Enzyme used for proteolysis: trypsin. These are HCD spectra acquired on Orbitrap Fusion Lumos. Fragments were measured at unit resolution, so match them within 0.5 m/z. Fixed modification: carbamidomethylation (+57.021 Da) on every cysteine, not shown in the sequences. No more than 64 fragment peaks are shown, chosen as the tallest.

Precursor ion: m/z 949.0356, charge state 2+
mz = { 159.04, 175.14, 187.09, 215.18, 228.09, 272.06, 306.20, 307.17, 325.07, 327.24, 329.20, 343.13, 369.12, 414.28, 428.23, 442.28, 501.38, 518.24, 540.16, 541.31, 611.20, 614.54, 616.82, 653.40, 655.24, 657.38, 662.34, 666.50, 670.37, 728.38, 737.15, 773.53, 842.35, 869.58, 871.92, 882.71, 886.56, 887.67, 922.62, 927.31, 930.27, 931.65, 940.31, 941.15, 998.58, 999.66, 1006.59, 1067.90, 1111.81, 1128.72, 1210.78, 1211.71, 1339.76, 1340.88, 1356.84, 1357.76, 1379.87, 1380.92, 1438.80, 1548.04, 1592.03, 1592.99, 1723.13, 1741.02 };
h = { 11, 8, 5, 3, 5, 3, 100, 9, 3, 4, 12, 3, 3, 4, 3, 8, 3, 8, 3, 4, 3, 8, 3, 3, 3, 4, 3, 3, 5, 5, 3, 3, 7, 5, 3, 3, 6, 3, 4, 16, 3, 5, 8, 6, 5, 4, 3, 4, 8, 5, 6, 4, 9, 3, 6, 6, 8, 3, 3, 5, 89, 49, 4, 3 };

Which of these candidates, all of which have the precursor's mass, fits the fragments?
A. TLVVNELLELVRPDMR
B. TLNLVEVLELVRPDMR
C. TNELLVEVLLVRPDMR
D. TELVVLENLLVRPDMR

B

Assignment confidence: 99%
Peak annotations: 175.14 [y1+]; 187.09 [a2+]; 215.18 [b2+]; 306.20 [y2+]; 329.20 [b3+]; 414.28 [a4+]; 442.28 [b4+]; 518.24 [y4+]; 541.31 [b5+]; 614.54 [y10++]; 653.40 [b6-NH3+]; 657.38 [y5-NH3+]; 670.37 [b6+]; 728.38 [y12++]; 773.53 [y6+]; 869.58 [y7-NH3+]; 882.71 [b8+]; 886.56 [y7+]; 887.67 [y7+ 13C]; 940.31 [parent-H2O++]; 998.58 [y8-NH3+]; 1128.72 [y9+]; 1210.78 [y10-NH3+]; 1211.71 [y10-NH3+ 13C]; 1339.76 [y11-NH3+]; 1340.88 [y11-NH3+ 13C]; 1356.84 [y11+]; 1379.87 [b12+]; 1380.92 [b12+ 13C]; 1438.80 [y12-NH3+]; 1592.03 [b14+]; 1592.99 [b14+ 13C]; 1723.13 [b15+]